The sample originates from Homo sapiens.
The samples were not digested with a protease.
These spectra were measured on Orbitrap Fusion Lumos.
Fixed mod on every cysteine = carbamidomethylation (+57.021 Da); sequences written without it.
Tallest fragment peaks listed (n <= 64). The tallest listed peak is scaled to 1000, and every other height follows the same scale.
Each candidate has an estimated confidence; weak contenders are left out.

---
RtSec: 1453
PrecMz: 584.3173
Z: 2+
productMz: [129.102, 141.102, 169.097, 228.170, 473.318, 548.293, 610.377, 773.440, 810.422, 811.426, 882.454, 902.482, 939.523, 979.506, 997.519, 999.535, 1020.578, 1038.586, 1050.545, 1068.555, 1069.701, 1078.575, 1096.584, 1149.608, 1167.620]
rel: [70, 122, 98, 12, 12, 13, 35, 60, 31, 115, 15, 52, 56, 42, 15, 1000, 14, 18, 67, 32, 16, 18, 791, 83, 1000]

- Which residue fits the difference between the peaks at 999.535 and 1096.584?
  Delta = 97.049; match: proline (P) (residue mass 97.053).

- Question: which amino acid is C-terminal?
  V = valine.

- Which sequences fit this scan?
  APPEYHRKAV
Assignment confidence: almost certain, 99%
Lower-ranked matches: none found

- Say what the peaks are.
  473.318 (y4); 610.377 (y5); 773.440 (y6); 902.482 (y7); 999.535 (y8); 1096.584 (y9); 169.097 (b2); 979.506 (b8); 1050.545 (b9); 1078.575 (y9-18); 141.102 (a2); 1167.620 (p)

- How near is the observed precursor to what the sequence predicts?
  The calculated value is m/z 584.3171, and the resulting error is +0.3 ppm.